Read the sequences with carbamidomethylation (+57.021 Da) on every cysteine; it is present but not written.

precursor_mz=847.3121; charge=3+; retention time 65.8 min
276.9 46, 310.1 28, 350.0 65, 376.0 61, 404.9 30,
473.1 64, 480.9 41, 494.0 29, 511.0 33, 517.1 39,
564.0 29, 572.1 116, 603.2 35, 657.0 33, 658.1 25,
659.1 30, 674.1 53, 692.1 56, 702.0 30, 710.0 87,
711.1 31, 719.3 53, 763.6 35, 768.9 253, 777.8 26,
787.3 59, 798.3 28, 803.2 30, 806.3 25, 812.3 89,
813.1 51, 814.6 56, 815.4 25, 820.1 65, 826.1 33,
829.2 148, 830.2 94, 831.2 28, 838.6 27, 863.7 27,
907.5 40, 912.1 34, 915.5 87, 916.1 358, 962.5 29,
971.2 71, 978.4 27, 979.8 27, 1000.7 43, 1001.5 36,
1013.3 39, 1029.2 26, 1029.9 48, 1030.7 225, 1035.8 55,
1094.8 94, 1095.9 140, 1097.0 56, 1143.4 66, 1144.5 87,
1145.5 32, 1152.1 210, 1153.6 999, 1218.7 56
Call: SM(+15.99)DMTQPEGEHSAHEGMEGMDMS (confidence 0.98)
Molecular formula: C97H150N28O42S5; Error: +3.1 ppm; Share of listed intensity explained: 50%; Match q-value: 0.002; Observed mass: 2538.914 Da; Cleavage: one end was not made by the enzyme
Peak annotations: y13²⁺ or b6 (710.0); b14-H2O²⁺ or b21³⁺ (768.9); b14²⁺ (777.8); b22³⁺ or y22-H2O³⁺ (812.3); y17²⁺ (916.1); y19²⁺ (1030.7); b20²⁺ (1094.8); y20²⁺ (1095.9); b21²⁺ (1152.1); y21²⁺ (1153.6)

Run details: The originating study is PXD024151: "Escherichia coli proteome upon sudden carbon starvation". The sample analysed here came from Escherichia coli. Experimental condition: material: cells. Cleavage enzyme: trypsin. The instrument was LTQ Orbitrap Elite, and the fragmentation method was CID. Expect fragment mass errors of up to 0.5 m/z.